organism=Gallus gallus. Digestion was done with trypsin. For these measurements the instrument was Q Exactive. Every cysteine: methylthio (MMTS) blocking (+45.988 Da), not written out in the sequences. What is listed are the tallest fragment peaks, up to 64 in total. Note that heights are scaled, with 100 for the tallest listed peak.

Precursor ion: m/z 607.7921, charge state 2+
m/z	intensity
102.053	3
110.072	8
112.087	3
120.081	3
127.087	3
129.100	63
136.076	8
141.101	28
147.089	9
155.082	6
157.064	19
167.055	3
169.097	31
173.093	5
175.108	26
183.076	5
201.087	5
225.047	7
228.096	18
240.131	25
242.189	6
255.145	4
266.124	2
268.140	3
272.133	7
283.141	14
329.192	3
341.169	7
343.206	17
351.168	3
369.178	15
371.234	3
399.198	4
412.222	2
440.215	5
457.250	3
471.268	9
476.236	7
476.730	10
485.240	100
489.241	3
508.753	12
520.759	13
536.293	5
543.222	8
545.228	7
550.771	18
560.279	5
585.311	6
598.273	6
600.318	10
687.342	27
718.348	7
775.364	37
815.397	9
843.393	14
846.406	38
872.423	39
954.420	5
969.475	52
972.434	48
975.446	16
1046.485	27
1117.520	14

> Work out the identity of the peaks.
y3 +PAR 343.206; y4 +Q 471.268; y6 +SE 687.342; y7 +Q 815.397; y8 +G 872.423; y9 +P 969.475; y9^2+ 485.240; y10^2+ +A 520.759; y7-18^2+ 399.198; y9-18^2+ 476.236; y9-17^2+ 476.730; b3-18 228.096; internal PGQ 283.141; imm(R-17) 112.087

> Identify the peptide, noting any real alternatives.
SSAPGQSEQPAR
Probability correct: 0.99
Likely also present: PAAEAGGTAAQDR, 2+, precursor 607.79. Ions: b2 169.097; b4 369.178; b5 440.215; y4 489.241; y5 560.279; y7 718.348; y8 775.364; y9 846.406; y10 975.446; y11 1046.485; y12 1117.520